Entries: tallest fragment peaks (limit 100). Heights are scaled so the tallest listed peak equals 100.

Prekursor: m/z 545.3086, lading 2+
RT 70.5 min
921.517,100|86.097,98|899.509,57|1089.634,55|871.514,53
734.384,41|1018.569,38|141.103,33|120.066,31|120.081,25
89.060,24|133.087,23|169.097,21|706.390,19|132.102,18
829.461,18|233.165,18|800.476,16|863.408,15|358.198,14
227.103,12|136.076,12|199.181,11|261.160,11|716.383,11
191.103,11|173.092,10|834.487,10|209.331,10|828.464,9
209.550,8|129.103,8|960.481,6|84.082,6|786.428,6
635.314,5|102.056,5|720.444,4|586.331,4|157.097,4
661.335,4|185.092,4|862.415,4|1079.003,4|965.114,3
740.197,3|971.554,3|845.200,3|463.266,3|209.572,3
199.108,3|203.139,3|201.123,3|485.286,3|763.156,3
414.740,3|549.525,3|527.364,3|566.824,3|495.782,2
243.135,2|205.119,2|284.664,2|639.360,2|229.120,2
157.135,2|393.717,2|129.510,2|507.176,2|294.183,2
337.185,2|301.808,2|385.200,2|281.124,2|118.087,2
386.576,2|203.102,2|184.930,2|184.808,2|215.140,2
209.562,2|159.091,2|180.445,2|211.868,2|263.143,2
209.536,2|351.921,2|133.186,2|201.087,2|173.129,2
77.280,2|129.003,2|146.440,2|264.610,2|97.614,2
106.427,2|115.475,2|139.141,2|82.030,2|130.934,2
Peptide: APSNLRFLAT
Est. probability: 99%
Modifications: none
Chemical formula: C49H80N14O14
Calculated monoisotopic mass: 1088.5978 Da
Mass error: +4.4 ppm
Explained intensity: 53%
Backbone bonds with an ion: 8 of 9
Residues whose order the peaks leave open: L5-R6
Annotation:
y1 120.066
y2 191.103
y6 720.444
y7 834.487
y8 921.517
y9 1018.569
b2 169.097
b6 639.360
b7 786.428
b7(2+) 393.717
b8 899.509
y1-18 102.056
y2-18 173.092
b7-17(2+) 385.200
a2 141.103
a8 871.514
internal-PS-28 157.097
internal-PS 185.092
internal-FL-28 233.165
internal-FL 261.160
imm L/I 86.097
imm F 120.081

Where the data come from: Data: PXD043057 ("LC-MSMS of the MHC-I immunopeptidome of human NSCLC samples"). Organism(s): Homo sapiens. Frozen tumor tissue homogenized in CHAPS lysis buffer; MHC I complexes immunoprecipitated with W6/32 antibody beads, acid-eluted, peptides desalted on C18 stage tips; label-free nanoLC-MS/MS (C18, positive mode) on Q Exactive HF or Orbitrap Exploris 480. The sample: material: lung tumor tissue; clinical group: non-small cell lung carcinoma; extract: MHC class I immunoprecipitation (W6/32), eluted peptides. Digestion enzyme: none used.